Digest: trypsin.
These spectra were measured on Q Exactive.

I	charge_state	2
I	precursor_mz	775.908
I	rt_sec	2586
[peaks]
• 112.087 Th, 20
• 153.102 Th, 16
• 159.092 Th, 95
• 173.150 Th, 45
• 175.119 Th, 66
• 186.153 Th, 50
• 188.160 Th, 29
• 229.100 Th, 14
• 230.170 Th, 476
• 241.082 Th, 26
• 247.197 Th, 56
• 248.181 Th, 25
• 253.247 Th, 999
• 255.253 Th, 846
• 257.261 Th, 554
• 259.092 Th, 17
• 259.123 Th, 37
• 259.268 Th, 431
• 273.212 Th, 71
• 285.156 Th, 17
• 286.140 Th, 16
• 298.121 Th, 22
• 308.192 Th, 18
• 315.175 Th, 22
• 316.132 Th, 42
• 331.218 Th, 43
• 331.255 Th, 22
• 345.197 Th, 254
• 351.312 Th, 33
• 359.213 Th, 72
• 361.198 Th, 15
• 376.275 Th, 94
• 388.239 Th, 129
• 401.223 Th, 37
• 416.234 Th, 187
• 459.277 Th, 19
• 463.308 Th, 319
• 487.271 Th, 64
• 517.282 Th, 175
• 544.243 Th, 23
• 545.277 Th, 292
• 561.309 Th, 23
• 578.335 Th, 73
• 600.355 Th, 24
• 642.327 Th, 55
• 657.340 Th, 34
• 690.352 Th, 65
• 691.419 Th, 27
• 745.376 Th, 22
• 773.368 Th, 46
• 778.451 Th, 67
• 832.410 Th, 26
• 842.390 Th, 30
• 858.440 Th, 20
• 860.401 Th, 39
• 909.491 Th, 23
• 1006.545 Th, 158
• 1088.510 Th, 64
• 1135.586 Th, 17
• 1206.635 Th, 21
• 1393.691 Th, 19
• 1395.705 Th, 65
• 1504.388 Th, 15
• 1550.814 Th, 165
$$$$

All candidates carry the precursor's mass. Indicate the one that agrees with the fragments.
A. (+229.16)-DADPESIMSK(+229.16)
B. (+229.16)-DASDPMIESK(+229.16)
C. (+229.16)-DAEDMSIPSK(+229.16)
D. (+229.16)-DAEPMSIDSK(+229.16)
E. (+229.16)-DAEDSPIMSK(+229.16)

D - (+229.16)-DAEPMSIDSK(+229.16). b and y ion matches: 7 for A, 7 for B, 9 for C, 15 for D and 9 for E.

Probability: 0.99
Annotated peaks: intact tag 230.170, internal PMS-18 298.121, internal PMS 316.132, b1 345.197, y1 376.275, a2 388.239, b2 416.234, y2 463.308, a3 517.282, internal PMSID 544.243, b3 545.277, y3-17 561.309, y3 578.335, b4 642.327, y4 691.419, a5 745.376, b5 773.368, y5 778.451, a6 832.410, b6-18 842.390, b6 860.401, y6 909.491, y7 1006.545, b8 1088.510, y8 1135.586, parent 1550.814